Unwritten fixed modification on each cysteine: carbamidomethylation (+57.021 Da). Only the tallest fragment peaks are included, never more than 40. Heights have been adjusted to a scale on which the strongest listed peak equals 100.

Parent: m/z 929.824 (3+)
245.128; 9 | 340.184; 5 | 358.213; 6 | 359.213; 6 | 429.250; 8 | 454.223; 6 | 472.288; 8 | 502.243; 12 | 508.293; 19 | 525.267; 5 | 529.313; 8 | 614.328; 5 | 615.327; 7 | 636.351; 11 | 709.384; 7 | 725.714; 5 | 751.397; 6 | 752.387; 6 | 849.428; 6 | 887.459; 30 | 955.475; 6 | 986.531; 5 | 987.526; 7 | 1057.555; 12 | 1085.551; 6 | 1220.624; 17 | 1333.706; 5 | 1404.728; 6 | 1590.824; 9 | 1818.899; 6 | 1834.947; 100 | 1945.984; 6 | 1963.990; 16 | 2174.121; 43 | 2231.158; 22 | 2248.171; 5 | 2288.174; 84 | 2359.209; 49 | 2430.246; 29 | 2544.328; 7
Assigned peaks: [(1834.947, "y15"), (2288.174, "y20"), (2359.209, "y21"), (2174.121, "y18"), (887.459, "y7"), (2430.246, "y22"), (2231.158, "y19"), (508.293, "y4"), (1220.624, "y10"), (1963.990, "y16"), (1057.555, "y9"), (502.243, "int(PFWA)"), (636.351, "y5"), (245.128, "b2"), (1590.824, "y13"), (429.250, "b4"), (615.327, "int(PFWAL)"), (1945.984, "y16-18"), (358.213, "b3"), (1404.728, "y12"), (986.531, "y8"), (614.328, "b7"), (1333.706, "y11"), (340.184, "int(PLE)")]
Proposed peptide: LMLAAGGPLEPFWALYAVHNQPHVR
Probability: 99%
Modifications: none
Bond coverage: 17 of 24
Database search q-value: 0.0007
Protein: Sulfite oxidase, mitochondrial (Suox, Q8R086)
Neutral mass: 2786.450 Da
Order not shown by the fragments: L1-M2, P8-L9, P11-F12, H19-N20, P22-R25

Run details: Sample organism: Mus musculus. Sample conditions: material: sperm from caudal epididymis; time: 8 weeks old; multiplexed genotypes: Tmem232 knockout and wild type. enzyme=trypsin. Which instrument? timsTOF Pro. The peak lists were processed by MaxQuant, which moves fragments of known charge to their 1+ m/z.